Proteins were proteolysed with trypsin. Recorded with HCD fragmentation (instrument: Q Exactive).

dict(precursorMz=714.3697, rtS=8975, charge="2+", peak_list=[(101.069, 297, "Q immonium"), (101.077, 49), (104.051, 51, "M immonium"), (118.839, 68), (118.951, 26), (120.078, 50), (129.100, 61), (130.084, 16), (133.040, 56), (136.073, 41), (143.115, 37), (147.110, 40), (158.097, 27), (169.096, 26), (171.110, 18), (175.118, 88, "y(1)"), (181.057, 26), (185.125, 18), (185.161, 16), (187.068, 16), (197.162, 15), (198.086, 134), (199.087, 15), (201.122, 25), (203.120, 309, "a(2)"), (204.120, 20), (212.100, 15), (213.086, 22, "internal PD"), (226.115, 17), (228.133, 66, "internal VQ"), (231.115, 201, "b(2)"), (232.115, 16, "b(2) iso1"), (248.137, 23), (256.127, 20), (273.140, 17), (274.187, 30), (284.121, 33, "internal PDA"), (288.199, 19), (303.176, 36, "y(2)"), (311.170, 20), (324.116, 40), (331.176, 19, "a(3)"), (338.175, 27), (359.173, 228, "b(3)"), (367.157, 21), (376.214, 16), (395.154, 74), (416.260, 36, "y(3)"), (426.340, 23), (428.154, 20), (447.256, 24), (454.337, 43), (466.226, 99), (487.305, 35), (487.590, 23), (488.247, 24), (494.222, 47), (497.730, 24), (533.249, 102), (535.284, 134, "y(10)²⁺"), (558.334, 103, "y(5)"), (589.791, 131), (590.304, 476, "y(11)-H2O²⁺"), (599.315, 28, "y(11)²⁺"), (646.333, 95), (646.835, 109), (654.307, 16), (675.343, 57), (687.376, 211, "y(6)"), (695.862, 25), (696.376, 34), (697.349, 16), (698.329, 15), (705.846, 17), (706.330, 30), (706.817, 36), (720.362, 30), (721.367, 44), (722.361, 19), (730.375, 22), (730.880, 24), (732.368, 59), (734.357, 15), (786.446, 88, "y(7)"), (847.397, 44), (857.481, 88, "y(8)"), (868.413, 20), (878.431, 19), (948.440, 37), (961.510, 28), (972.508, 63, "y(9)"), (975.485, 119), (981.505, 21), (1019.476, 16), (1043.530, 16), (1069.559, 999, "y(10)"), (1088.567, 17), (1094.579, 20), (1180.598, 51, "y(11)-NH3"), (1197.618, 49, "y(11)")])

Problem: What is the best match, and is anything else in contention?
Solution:
  MVQPDAVEAAIQR, probability 99%